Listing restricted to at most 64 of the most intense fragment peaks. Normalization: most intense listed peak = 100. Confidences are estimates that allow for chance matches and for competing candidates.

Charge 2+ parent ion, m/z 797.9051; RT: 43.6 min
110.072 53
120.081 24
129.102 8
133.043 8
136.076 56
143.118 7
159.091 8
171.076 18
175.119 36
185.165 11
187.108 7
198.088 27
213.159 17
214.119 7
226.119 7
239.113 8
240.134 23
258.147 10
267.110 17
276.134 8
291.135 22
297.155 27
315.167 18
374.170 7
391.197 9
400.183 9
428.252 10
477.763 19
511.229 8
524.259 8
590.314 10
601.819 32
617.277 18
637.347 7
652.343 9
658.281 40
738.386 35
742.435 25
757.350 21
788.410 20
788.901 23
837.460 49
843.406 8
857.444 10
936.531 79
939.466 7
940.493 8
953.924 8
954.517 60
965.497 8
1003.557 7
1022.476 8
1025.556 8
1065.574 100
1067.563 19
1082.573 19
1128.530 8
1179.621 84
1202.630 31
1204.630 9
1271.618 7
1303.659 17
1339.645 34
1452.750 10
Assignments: 110.07 is imm. H, 120.08 is imm. F, 133.04 is imm. C(cam), 175.12 is y1, 226.12 is internal PGA, 477.76 is y8++, 590.31 is y11++, 742.44 is y6, 788.90 is prec-H2O++, 954.52 is y8, 1025.56 is y9, 1082.57 is y10, 1179.62 is y11, 1339.65 is y12, 1452.75 is y13
ID: (+43.01)-VIC(+57.02)PGAPDFLAHVR
ID confidence: 90%
Modified residues: carbamylation on the N-terminus and carbamidomethylation on C3
Molecular formula: C71H111N21O19S
Theoretical neutral mass: 1593.8086 Da
Mass error: -8.1 ppm
Bond coverage: 8 of 13
Protein's organism: Homo sapiens
Measured neutral mass: 1593.796 Da
Order taken from the database: P7-D8, F9-V13

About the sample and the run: Sample source (organism): Homo sapiens. Conditions of this sample: run type: fraction series; strain: MHCC97H; material: cells; health: hepatocellular carcinoma; method: Q Exactive, data-dependent LC-MS/MS; fraction: fraction 14. Fragmented using HCD.